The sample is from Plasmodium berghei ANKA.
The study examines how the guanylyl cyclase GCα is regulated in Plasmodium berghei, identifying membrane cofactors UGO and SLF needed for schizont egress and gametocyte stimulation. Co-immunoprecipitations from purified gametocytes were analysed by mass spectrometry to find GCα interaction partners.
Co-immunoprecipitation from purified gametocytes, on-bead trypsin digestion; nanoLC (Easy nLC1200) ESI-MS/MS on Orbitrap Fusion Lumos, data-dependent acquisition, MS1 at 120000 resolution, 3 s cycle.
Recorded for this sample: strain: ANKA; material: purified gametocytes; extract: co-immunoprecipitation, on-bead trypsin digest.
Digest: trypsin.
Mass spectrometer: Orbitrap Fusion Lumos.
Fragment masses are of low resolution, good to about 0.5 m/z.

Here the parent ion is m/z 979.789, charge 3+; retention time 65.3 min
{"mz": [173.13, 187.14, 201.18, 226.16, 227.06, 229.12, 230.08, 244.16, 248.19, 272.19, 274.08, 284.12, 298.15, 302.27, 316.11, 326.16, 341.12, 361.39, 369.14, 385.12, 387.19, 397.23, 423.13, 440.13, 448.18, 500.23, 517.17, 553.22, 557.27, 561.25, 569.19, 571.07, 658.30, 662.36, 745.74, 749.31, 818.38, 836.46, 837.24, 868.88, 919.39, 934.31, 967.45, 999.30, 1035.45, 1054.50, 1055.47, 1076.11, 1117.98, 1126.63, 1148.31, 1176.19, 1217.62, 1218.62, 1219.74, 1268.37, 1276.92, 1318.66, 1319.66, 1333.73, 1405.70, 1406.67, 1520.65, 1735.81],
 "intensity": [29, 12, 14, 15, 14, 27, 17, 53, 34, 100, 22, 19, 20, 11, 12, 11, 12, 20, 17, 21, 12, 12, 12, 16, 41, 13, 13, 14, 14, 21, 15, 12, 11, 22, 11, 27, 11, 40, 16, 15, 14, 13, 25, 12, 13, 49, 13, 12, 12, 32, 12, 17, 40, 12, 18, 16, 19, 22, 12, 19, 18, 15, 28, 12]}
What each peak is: [(248.19, "y2 +TK"), (448.18, "y4 +SL"), (561.25, "y5 +L"), (662.36, "y6 +T"), (749.31, "y7 +S"), (836.46, "y8 +S"), (967.45, "y9 +M"), (1054.50, "y10 +S"), (1217.62, "y11 +Y"), (1318.66, "y12 +T"), (1405.70, "y13 +S"), (1520.65, "y14 +D"), (1735.81, "y16 +SK"), (868.88, "y16++"), (1076.11, "y19++ +DQD[+57.0215]"), (1126.63, "y20++ +T"), (1176.19, "y21++ +V"), (1219.74, "y22++ +S"), (1276.92, "y23++ +D"), (1333.73, "y24++ +L"), (173.13, "b2 +DG"), (272.19, "b3 +V"), (385.12, "b4 +L"), (500.23, "b5 +D"), (818.38, "y8-H2O"), (569.19, "b6-H2O"), (244.16, "a3"), (658.30, "a7"), (1055.47, "y10 13C"), (1218.62, "y11 13C"), (1319.66, "y12 13C"), (1406.67, "y13 13C")]
Suggested sequence: DGVLDSVTDQD[+57.0215]SKDSTYSMSSTLSLTK - 30% or DGVLDSVTD[+57.0215]QDSKDSTYSMSSTLSLTK - 30% or DGVLDSVTDQDSK[+57.0215]DSTYSMSSTLSLTK - 10%
Too few site-determining ions to place the modification firmly.
Precursor neutral mass: 2936.345 Da